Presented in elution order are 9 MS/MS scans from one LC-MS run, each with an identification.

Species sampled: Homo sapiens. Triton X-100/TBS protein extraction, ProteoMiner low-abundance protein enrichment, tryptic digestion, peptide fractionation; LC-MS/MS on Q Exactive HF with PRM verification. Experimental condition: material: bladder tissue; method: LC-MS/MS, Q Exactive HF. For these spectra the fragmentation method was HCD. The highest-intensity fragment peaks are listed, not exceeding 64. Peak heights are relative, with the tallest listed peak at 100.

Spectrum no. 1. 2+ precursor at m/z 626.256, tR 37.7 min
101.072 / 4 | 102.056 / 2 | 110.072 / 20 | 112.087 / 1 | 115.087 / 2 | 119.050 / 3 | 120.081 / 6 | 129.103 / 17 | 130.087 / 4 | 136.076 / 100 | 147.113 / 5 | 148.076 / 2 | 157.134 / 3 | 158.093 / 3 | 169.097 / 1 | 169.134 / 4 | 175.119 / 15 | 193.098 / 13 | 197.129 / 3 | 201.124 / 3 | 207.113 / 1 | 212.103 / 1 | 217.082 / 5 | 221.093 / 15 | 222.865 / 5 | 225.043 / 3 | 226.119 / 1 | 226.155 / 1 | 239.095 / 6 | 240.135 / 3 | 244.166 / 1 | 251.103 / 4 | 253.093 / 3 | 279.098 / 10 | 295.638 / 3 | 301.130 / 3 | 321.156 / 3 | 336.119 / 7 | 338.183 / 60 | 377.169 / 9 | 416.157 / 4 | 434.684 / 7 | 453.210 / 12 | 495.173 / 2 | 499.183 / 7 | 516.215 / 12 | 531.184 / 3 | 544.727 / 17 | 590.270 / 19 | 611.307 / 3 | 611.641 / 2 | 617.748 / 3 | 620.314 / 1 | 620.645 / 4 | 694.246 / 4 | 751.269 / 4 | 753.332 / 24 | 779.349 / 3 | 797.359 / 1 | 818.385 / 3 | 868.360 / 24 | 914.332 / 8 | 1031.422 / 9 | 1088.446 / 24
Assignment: YGYDYHDYR [99%]
Observed mass: 1250.497 Da
Peak labels: {"y1": 175.119, "y2": 338.183, "y3": 453.210, "y4": 590.270, "y4^2+": 295.638, "y5": 753.332, "y5^2+": 377.169, "y6": 868.360, "y6^2+": 434.684, "y7": 1031.422, "y7^2+": 516.215, "y8": 1088.446, "y8^2+": 544.727, "b2": 221.093, "b4": 499.183, "b7": 914.332, "y1-NH3": 158.093, "y2-NH3": 321.156, "a2": 193.098, "prec-NH3^2+": 617.748, "internal-YD-CO": 251.103, "internal-HD": 253.093, "internal-YD": 279.098, "internal-YH": 301.130, "internal-GYD": 336.119, "internal-DYH": 416.157, "internal-DYHD": 531.184, "H immonium": 110.072, "R-NH3 immonium": 112.087, "Y immonium": 136.076}

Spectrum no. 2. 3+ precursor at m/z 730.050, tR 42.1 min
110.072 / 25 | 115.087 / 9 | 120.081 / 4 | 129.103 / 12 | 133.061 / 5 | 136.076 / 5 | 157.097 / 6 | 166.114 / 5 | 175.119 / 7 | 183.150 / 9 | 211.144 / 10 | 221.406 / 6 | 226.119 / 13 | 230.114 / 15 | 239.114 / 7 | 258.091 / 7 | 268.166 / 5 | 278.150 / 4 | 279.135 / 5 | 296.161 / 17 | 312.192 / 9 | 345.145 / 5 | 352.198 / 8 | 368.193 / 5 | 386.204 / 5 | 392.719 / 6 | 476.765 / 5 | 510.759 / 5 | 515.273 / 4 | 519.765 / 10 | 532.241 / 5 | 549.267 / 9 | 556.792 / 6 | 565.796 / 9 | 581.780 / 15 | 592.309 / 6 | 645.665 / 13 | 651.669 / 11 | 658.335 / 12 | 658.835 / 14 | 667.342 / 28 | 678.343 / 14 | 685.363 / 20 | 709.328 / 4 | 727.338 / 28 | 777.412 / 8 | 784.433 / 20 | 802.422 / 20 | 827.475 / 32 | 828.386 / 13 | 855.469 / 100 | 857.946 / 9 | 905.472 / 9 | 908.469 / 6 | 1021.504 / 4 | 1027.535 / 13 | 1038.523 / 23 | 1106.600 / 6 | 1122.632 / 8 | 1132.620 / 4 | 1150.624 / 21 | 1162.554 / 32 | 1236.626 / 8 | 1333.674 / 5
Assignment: LRGTQEVAPPTPLTPTSHTAN [90%]
Observed mass: 2187.128 Da
Peak labels: {"y1": 133.061, "y7": 727.338, "y8": 828.386, "y10": 1038.523, "y10^2+": 519.765, "y12": 1236.626, "y13": 1333.674, "y13^2+": 667.342, "b6": 685.363, "b7": 784.433, "b7^2+": 392.719, "b8": 855.469, "b9^2+": 476.765, "b11": 1150.624, "y7-H2O": 709.328, "y10-NH3": 1021.504, "y10-H2O^2+": 510.759, "y13-H2O^2+": 658.335, "y13-NH3^2+": 658.835, "b11-H2O": 1132.620, "a8": 827.475, "a11": 1122.632, "internal-PL-CO": 183.150, "internal-PL": 211.144, "internal-TQ": 230.114, "internal-HT": 239.114, "internal-VAP": 268.166, "internal-PPT-H2O": 278.150, "internal-PPT": 296.161, "internal-TPL": 312.192, "H immonium": 110.072}

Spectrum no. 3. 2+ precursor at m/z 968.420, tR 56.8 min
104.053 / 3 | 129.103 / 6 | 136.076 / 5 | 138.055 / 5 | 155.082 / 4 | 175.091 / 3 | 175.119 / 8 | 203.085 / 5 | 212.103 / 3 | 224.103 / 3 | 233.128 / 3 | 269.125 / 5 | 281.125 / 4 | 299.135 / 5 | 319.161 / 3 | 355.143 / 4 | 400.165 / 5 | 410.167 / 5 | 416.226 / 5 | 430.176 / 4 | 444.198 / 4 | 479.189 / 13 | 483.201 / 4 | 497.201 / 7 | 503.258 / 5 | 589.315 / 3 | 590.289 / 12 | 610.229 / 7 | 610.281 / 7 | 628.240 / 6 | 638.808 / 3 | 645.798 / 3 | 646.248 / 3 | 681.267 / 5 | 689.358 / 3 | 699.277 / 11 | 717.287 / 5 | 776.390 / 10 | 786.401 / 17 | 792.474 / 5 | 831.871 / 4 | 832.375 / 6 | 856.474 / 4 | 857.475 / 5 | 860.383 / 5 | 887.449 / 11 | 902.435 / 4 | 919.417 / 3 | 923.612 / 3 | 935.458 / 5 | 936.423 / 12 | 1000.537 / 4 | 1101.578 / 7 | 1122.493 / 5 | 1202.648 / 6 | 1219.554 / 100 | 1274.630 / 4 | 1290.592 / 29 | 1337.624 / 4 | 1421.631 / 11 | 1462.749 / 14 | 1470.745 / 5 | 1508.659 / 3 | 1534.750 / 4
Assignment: Q(deam)SGPGSMAPWC(cam)SVSSGPSR [99%]
Observed mass: 1934.825 Da
Peak labels: {"y1": 175.119, "y4": 416.226, "y5": 503.258, "y6": 590.289, "y7": 689.358, "y8": 776.390, "y9": 936.423, "y10": 1122.493, "y11": 1219.554, "y11^2+": 610.281, "y12": 1290.592, "y12^2+": 645.798, "y13": 1421.631, "y14": 1508.659, "y16^2+": 831.871, "y17^2+": 860.383, "b7": 646.248, "b8": 717.287, "b5-H2O": 410.167, "b6-H2O": 497.201, "b7-H2O": 628.240, "b8-H2O": 699.277, "internal-GP": 155.082, "internal-MA-CO": 175.091, "internal-MA": 203.085, "internal-GPG": 212.103, "internal-SGPG": 299.135, "M immonium": 104.053, "y16^2+ M+1": 832.375}

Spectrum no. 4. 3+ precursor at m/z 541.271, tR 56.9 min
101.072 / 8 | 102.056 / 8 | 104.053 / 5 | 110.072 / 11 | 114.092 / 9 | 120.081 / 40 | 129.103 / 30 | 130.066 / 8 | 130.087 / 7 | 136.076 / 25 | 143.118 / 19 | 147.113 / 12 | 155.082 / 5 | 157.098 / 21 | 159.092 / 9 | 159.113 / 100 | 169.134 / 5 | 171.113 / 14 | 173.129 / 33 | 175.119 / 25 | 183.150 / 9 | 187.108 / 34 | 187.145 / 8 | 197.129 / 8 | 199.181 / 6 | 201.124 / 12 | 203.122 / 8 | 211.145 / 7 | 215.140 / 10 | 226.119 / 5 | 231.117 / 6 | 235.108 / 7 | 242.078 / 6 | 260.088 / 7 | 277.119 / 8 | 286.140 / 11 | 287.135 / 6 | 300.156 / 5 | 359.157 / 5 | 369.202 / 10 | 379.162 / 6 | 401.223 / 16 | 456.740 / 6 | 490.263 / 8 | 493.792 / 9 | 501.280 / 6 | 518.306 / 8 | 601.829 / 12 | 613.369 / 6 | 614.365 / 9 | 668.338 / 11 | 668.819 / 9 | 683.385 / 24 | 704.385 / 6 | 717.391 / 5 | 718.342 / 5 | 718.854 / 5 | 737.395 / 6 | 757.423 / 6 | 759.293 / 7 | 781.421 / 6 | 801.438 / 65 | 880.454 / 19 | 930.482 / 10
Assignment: SVVGSDFEPWTNKR [99%]
Observed mass: 1620.791 Da
Peak labels: {"y1": 175.119, "y4": 518.306, "y5": 704.385, "y6": 801.438, "y6^2+": 401.223, "y7": 930.482, "y11^2+": 668.819, "b2": 187.108, "y4-NH3": 501.280, "y7-H2O^2+": 456.740, "a2": 159.113, "internal-VG-CO": 129.103, "internal-VG": 157.098, "internal-GSD-H2O": 242.078, "internal-GSD": 260.088, "internal-FE": 277.119, "internal-VGSD": 359.157, "E immonium": 102.056, "F immonium": 120.081, "W immonium": 159.092}

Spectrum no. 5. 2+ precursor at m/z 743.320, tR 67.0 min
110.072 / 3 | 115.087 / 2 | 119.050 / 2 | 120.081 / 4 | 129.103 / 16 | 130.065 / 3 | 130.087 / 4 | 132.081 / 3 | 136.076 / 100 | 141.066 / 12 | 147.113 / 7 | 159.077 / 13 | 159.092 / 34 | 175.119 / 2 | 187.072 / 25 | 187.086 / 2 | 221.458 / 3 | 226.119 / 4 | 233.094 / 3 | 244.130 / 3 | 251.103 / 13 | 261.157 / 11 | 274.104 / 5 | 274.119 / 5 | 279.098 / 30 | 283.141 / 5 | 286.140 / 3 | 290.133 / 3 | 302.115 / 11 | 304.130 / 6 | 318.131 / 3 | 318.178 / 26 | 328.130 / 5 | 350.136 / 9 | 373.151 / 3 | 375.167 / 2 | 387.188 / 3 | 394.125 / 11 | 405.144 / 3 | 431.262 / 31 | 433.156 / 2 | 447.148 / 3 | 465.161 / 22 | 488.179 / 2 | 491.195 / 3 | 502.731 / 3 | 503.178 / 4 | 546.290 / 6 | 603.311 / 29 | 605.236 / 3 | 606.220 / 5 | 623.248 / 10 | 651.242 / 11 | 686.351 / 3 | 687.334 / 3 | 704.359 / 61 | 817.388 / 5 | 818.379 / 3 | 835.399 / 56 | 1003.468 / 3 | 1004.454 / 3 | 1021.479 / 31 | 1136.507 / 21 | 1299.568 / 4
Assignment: ADYDWMTGDLGNK [99%]
Observed mass: 1484.625 Da
Peak labels: {"y1": 147.113, "y2": 261.157, "y3": 318.178, "y4": 431.262, "y5": 546.290, "y6": 603.311, "y7": 704.359, "y8": 835.399, "y9": 1021.479, "y10": 1136.507, "y11": 1299.568, "b2": 187.072, "b3": 350.136, "b4": 465.161, "b5": 651.242, "y1-H2O": 129.103, "y1-NH3": 130.087, "y2-NH3": 244.130, "y7-H2O": 686.351, "y7-NH3": 687.334, "y8-H2O": 817.388, "y8-NH3": 818.379, "y9-H2O": 1003.468, "y9-NH3": 1004.454, "y9-NH3^2+": 502.731, "b4-H2O": 447.148, "a2": 159.077, "a5": 623.248, "internal-MT": 233.094, "internal-DY-CO": 251.103, "internal-TGD": 274.104, "internal-DW-CO": 274.119, "internal-DY": 279.098, "internal-GDL": 286.140, "internal-WM-CO": 290.133, "internal-DW": 302.115, "internal-WM": 318.131, "internal-TGDL": 387.188, "internal-DYD": 394.125, "internal-MTGD": 405.144, "internal-DWM": 433.156, "Y immonium": 136.076, "W immonium": 159.092}

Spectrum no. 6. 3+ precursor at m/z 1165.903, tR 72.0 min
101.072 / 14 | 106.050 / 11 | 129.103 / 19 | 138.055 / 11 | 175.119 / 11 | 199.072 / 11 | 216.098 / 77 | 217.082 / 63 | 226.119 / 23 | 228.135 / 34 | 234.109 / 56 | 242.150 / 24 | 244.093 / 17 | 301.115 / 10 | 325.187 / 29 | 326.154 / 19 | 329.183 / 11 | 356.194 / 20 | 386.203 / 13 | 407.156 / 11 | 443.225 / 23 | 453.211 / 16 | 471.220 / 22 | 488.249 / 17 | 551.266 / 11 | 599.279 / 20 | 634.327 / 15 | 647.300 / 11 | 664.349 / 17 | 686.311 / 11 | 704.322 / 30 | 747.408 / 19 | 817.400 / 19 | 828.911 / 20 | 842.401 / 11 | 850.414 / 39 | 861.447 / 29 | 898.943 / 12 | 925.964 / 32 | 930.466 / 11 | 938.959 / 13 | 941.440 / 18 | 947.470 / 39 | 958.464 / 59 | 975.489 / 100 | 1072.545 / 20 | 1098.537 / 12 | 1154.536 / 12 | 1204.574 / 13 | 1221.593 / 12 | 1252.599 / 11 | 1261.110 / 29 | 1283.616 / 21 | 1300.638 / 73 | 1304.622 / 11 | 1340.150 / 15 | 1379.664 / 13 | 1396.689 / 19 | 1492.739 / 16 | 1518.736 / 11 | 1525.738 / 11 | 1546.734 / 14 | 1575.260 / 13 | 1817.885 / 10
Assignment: KVNEYLNNPPMPGALGASGSSGHELSALGGEGGLQS [90%]
Observed mass: 3494.687 Da
Peak labels: {"y1": 106.050, "y2": 234.109, "y7": 647.300, "y8": 704.322, "y9": 817.400, "y25^2+": 1098.537, "b5": 634.327, "b6": 747.408, "b7": 861.447, "b8": 975.489, "b8^2+": 488.249, "b9": 1072.545, "b11": 1300.638, "b14": 1525.738, "b24^2+": 1204.574, "b25^2+": 1261.110, "b26^2+": 1304.622, "b27^2+": 1340.150, "b28^2+": 1396.689, "b32^2+": 1546.734, "b33^2+": 1575.260, "y2-H2O": 216.098, "y2-NH3": 217.082, "y3-H2O": 329.183, "y4-H2O": 386.203, "y5-H2O": 443.225, "y8-H2O": 686.311, "b3-NH3": 325.187, "b8-NH3": 958.464, "b11-NH3": 1283.616, "b12-H2O": 1379.664, "b19-NH3^2+": 947.470, "b25-NH3^2+": 1252.599, "internal-PGA": 226.119, "internal-LN": 228.135, "internal-LQ": 242.150, "internal-NE": 244.093, "internal-GGEG": 301.115, "internal-PPM": 326.154, "internal-GGLQ": 356.194, "internal-NEY": 407.156, "internal-PPMPGA": 551.266, "Q immonium": 101.072}

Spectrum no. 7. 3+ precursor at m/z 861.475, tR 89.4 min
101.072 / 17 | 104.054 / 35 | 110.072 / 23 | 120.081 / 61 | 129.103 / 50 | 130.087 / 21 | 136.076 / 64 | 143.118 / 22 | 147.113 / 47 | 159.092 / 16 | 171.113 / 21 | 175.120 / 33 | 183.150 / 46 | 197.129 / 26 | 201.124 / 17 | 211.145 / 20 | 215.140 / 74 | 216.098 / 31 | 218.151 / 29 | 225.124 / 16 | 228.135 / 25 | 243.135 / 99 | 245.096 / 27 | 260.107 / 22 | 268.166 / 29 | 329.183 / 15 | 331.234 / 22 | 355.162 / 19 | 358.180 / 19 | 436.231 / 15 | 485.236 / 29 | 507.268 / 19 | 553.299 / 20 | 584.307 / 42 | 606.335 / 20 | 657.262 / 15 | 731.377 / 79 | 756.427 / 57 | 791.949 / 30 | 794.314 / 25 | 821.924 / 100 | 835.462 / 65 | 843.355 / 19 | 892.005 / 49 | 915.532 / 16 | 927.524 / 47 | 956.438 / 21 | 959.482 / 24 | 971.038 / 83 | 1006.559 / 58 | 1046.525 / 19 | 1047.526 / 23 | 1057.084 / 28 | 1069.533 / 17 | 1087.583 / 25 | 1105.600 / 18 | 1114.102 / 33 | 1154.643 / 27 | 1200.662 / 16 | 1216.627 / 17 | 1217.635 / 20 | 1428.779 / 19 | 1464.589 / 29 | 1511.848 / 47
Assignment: Q(deam)LINTASALSAPTLLGDERDAILAK [98%]
Observed mass: 2581.403 Da
Peak labels: {"y1": 147.113, "y2": 218.151, "y3": 331.234, "y8": 915.532, "y10": 1087.583, "y11": 1200.662, "y14": 1511.848, "y14^2+": 756.427, "y15^2+": 791.949, "y16^2+": 835.462, "y17^2+": 892.005, "y18^2+": 927.524, "y19^2+": 971.038, "y20^2+": 1006.559, "y21^2+": 1057.084, "y22^2+": 1114.102, "b2": 243.135, "y1-H2O": 129.103, "y1-NH3": 130.087, "y2-NH3": 201.124, "y9-NH3^2+": 507.268, "y22-NH3^2+": 1105.600, "b2-H2O": 225.124, "b5-H2O": 553.299, "a2": 215.140, "internal-LG-CO": 143.118, "internal-LG": 171.113, "internal-NT": 216.098, "internal-IN": 228.135, "internal-INT": 329.183}

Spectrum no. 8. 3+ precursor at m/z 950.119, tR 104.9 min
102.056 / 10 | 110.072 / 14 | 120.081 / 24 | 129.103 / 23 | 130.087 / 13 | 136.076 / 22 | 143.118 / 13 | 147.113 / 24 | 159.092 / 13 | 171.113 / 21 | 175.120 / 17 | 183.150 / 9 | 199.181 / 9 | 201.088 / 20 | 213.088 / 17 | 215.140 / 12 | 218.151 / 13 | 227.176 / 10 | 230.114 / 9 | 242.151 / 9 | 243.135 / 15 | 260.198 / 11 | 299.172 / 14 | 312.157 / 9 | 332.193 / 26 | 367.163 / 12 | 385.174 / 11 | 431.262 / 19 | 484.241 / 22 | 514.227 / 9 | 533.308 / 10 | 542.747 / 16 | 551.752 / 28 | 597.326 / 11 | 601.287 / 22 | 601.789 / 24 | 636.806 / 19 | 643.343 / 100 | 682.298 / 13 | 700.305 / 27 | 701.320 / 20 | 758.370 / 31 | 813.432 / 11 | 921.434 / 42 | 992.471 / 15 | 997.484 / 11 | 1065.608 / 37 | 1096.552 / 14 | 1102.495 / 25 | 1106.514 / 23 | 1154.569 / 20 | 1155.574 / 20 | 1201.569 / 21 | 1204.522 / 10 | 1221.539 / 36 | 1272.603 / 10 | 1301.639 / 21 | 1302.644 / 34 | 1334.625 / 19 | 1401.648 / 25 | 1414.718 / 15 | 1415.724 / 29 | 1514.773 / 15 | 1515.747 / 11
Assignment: STSHTWPFSAVAELIDNAYDPDVNAK [99%]
Observed mass: 2847.335 Da
Peak labels: {"y1": 147.113, "y2": 218.151, "y3": 332.193, "y4": 431.262, "y6": 643.343, "y7": 758.370, "y8": 921.434, "y9": 992.471, "y10": 1106.514, "y11": 1221.539, "y12": 1334.625, "b5": 514.227, "b6": 700.305, "b10": 1102.495, "b10^2+": 551.752, "b11": 1201.569, "b11^2+": 601.287, "b12": 1272.603, "b12^2+": 636.806, "b13": 1401.648, "y1-H2O": 129.103, "y1-NH3": 130.087, "y11-NH3": 1204.522, "b6-H2O": 682.298, "b10-H2O^2+": 542.747, "internal-AV-CO": 143.118, "internal-AV": 171.113, "internal-LI-CO": 199.181, "internal-AE": 201.088, "internal-DP": 213.088, "internal-EL-CO": 215.140, "internal-LI": 227.176, "internal-AVA": 242.151, "internal-EL": 243.135, "internal-PDV": 312.157, "E immonium": 102.056, "H immonium": 110.072, "F immonium": 120.081, "Y immonium": 136.076, "W immonium": 159.092, "b11^2+ M+1": 601.789}

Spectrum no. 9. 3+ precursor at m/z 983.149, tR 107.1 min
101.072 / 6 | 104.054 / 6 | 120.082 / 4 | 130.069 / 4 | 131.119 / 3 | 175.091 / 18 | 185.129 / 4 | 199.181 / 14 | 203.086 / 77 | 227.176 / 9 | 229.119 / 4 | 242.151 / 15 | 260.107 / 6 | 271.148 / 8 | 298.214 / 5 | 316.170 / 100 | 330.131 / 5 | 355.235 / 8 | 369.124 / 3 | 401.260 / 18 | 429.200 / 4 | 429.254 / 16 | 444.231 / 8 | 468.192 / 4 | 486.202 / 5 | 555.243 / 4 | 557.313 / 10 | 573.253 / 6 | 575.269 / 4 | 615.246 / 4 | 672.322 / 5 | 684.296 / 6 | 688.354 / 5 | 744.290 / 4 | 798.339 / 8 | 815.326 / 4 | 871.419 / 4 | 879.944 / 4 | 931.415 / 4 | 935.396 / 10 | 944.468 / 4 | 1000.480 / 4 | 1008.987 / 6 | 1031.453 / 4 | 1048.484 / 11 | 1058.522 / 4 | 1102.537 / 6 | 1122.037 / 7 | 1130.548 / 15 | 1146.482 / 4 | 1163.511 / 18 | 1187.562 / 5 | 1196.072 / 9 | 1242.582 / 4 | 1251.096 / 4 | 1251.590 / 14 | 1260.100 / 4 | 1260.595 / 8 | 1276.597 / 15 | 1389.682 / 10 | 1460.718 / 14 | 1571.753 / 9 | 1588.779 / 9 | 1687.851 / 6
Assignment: MALIQMGSVEEAVQALIDLHNHDLGEN [99%]
Observed mass: 2946.425 Da
Peak labels: {"y6": 684.296, "y7": 798.339, "y8": 935.396, "y9": 1048.484, "y10": 1163.511, "y11": 1276.597, "y12": 1389.682, "y13": 1460.718, "y14": 1588.779, "y15": 1687.851, "y16^2+": 879.944, "y17^2+": 944.468, "y18^2+": 1008.987, "y19^2+": 1058.522, "y21^2+": 1130.548, "y22^2+": 1196.072, "y23^2+": 1260.100, "b2": 203.086, "b3": 316.170, "b4": 429.254, "b5": 557.313, "b6": 688.354, "b12": 1260.595, "y9-NH3": 1031.453, "y10-NH3": 1146.482, "y10-H2O^2+": 573.253, "y14-NH3": 1571.753, "y18-NH3^2+": 1000.480, "y21-NH3^2+": 1122.037, "y22-NH3^2+": 1187.562, "y23-H2O^2+": 1251.096, "y23-NH3^2+": 1251.590, "b12-H2O": 1242.582, "a2": 175.091, "a4": 401.260, "internal-AL": 185.129, "internal-LI-CO": 199.181, "internal-LI": 227.176, "internal-VE": 229.119, "internal-IQ": 242.151, "internal-QM": 260.107, "internal-ALI": 298.214, "internal-EEA": 330.131, "internal-LIQ": 355.235, "internal-VEEA": 429.200, "Q immonium": 101.072, "M immonium": 104.054}